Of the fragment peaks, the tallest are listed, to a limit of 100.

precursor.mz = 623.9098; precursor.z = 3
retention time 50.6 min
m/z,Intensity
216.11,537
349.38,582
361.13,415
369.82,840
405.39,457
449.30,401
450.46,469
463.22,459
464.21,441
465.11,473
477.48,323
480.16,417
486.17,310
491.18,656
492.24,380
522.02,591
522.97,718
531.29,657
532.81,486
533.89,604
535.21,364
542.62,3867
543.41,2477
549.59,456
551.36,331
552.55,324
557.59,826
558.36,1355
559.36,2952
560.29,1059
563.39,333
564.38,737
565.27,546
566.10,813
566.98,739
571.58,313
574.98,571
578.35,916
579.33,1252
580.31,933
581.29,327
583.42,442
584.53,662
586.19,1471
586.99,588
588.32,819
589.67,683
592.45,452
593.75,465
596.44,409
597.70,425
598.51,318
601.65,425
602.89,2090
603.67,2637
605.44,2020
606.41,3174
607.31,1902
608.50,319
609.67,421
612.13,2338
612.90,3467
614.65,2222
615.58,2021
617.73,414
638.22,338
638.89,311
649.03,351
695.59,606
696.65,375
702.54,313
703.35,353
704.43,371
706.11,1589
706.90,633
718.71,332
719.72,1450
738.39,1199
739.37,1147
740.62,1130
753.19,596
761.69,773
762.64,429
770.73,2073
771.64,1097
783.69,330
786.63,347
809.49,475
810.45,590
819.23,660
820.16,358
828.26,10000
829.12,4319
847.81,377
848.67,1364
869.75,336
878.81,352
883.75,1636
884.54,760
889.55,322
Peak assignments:
y13^2 828.26
y12^2 770.73
y11^2 706.11
y14^3 586.19
b14^2 848.67
y5 738.39
y4 578.35
y5^2 369.82
b2 216.11
y3 463.22
b6 703.35
Proposed peptide: NTDEDKWGDAC[Carbamidomethyl]DNC[Propionamide]R
Estimated probability: 85%
Next best: n/a
Calculated mass: 1868.7054 Da; Matched intensity: 21%; Bond coverage: 9 of 14; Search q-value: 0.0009; Protein: Cartilage oligomeric matrix protein (COMP, P49747); Order not shown by the fragments: D5-K6, W7-A10, N13-C14

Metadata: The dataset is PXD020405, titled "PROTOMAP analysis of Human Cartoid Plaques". The biological material was derived from Homo sapiens. Experimental condition: material: carotid atherosclerotic plaque tissue; clinical group: carotid atherosclerosis; method: SDS-PAGE in-gel tryptic digest, label-free LC-MS/MS; fraction: gel band 5. The sample was digested using trypsin. The experiment used CID for fragmentation. Fragment tolerance: 0.5 m/z.